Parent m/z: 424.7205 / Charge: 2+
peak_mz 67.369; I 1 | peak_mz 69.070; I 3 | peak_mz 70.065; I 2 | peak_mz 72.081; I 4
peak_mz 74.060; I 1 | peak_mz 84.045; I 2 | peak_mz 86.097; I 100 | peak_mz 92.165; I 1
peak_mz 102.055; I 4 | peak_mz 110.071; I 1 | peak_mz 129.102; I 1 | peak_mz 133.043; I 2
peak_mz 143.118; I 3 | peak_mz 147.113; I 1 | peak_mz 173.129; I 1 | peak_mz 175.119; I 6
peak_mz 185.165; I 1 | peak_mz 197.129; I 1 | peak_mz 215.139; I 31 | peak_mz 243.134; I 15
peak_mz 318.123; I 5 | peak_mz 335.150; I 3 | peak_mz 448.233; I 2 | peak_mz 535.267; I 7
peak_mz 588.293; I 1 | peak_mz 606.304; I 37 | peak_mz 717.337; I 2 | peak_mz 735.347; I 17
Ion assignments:
| m/z | ion |
|---|---|
| 175.119 | y1 |
| 335.150 | y2 |
| 448.233 | y3 |
| 535.267 | y4 |
| 606.304 | y5 |
| 735.347 | y6 |
| 243.134 | b2 |
| 318.123 | y2-NH3 |
| 588.293 | y5-H2O |
| 717.337 | y6-H2O |
| 215.139 | a2 |
| 84.045 | immonium E-H2O |
| 86.097 | immonium L/I |
| 102.055 | immonium E |
| 133.043 | immonium C(cam) |
Likeliest peptide: IEASLC[+57.0215]R
Probability: 0.99
Modified residues: carbamidomethylation on C6
Molecular formula: C34H61N11O12S
Calculated mass: 847.4222 Da
Precursor mass error: +5.0 ppm
Bonds covered: 6 of 6
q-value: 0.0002
Species: Mus musculus
Observed mass: 847.426 Da
Residues whose order the peaks leave open: none

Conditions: The origin of the sample is Mus musculus. Recorded for this sample: material: brain tryptic digest; dose: 500 ng peptide injected. Proteins were subjected to digestion with trypsin. MS/MS on Q Exactive, fragmentation by HCD.